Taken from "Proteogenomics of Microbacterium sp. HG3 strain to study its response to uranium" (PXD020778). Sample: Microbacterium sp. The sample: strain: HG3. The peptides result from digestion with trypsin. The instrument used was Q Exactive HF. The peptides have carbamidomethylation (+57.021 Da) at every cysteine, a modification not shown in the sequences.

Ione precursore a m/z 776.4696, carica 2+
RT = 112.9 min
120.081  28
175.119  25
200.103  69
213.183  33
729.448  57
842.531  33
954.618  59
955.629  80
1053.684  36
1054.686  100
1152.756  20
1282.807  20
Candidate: AAGAEVVILPMLVLR, highly likely, 90%
Formula: C71H126N18O18S
Backbone bonds with an ion: 5 of 14
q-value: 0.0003
Measured neutral mass: 1550.925 Da
Residues whose order the peaks leave open: A1-G3, A4-E5, I8-L14
Peak identities: 175.12 y(1)+, 954.62 y(8)+, 1053.68 y(9)+, 1152.76 y(10)+, 200.10 b(3)+